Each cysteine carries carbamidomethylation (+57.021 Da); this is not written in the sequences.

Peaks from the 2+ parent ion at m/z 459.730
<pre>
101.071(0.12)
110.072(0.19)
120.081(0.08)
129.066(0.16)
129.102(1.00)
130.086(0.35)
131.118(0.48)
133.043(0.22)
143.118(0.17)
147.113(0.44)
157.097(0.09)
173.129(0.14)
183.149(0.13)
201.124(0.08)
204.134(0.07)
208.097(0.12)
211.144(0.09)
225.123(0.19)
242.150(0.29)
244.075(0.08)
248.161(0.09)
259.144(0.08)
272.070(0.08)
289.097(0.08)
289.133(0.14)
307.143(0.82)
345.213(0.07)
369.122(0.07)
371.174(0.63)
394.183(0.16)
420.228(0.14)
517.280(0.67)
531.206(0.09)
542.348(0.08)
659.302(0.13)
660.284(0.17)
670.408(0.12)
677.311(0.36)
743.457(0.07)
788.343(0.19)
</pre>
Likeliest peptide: IQCPLCK
How sure: likely
Not ruled out: LQCPICK [long shot]
Precursor neutral mass: 917.445 Da
Explained peaks, taking the likeliest candidate: 101.071 -> imm Q | 129.102 -> y1-18 | 130.086 -> y1-17 | 133.043 -> imm C(cam) | 147.113 -> y1 | 183.149 -> int. PL-28 | 211.144 -> int. PL | 225.123 -> b2-17 | 242.150 -> b2 | 259.144 -> y4^2 | 289.097 -> int. QC | 289.133 -> y2-18 | 307.143 -> y2 | 371.174 -> int. CPL | 420.228 -> y3 | 517.280 -> y4 | 531.206 -> int. CPLC | 660.284 -> y5-17 | 677.311 -> y5 | 788.343 -> y6-17

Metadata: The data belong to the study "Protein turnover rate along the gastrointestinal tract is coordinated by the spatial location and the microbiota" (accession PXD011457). This sample is of Mus musculus origin. Experimental condition: fraction: SAX fraction pH 11. Proteins were proteolysed with trypsin. Fragment ions were generated by HCD.